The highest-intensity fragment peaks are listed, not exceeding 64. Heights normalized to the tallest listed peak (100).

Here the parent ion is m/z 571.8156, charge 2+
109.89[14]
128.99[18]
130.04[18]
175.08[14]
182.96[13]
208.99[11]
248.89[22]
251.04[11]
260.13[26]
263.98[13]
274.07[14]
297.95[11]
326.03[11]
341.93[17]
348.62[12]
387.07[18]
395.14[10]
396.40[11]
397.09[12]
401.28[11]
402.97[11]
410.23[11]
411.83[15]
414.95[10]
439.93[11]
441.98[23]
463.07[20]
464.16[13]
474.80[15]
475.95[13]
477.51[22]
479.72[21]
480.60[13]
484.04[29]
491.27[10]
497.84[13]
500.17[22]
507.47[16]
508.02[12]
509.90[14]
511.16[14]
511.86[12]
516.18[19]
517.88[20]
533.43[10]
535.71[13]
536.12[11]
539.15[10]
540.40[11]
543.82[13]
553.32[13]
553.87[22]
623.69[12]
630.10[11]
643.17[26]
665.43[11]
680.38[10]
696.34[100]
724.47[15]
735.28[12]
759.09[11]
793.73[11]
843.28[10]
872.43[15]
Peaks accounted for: 696.34 is y6; 643.17 is b6; 500.17 is y4; 387.07 is y3; 274.07 is y2; 175.08 is y1; 348.62 is y6++
ID: (pyro)-QSTM(ox)PVLLVR
Posterior probability: 0.99
Modified residues: cyclisation to pyroglutamate on the N-terminus and oxidation on M4; Calculated mass: 1141.6165 Da; Precursor error: +0.1 ppm; Bonds covered: 5 of 9; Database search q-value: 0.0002; Species: Cupriavidus necator; Order not fixed by the main ion series: Q1-M4, P5-V6

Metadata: Source organism: Cupriavidus necator H16. Experimental condition: strain: H16 (ATCC 17699); material: cell pellet; medium: defined minimal medium DSM 55 modified. Protease used: trypsin. For these measurements the instrument was Orbitrap Fusion Lumos. Expect fragment mass errors of up to 0.5 m/z.